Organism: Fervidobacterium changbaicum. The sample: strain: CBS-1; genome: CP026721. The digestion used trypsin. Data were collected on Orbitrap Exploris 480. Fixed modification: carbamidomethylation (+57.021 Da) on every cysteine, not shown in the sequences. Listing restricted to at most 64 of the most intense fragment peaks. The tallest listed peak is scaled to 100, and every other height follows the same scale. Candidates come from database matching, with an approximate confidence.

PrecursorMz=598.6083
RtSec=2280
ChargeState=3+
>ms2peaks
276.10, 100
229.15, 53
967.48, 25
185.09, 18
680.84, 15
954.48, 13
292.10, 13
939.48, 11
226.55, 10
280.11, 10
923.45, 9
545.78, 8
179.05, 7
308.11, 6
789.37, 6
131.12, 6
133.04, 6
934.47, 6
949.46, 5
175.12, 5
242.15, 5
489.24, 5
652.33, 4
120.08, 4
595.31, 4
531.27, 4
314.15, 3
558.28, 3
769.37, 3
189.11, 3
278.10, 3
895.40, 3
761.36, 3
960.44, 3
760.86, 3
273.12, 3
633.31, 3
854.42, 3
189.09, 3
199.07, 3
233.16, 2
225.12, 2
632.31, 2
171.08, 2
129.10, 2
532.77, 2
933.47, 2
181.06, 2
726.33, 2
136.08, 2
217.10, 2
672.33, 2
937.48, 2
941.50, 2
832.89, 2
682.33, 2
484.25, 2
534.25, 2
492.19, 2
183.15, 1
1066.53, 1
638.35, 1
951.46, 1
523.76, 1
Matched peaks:
  680.84 y12 2+
  545.78 y9 2+
  789.37 y14 2+
  133.04 imm(C(cam))
  175.12 y1
  489.24 y8 2+
  652.33 y11 2+
  595.31 y10 2+
  761.36 y13 2+ iso1
  960.44 y8-NH3
  760.86 y13 2+
  189.09 a2
  199.07 b2-H2O
  672.33 y12-NH3 2+
  832.89 y15 2+
  534.25 y4
Leading candidate: ESGCGNVIASERPMMR (0.90)
Mods: only the fixed ones
Formula: C70H120N24O25S3
Calculated monoisotopic mass: 1792.8019 Da
Precursor mass error: +0.7 ppm
Matched intensity: 16%
Bonds covered: 10 of 15
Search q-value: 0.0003
From protein: pullulanase (pulA, A0ABX5QSC7)
Species: Fervidobacterium changbaicum
Measured neutral mass: 1792.803 Da
Termini: one end was not made by the enzyme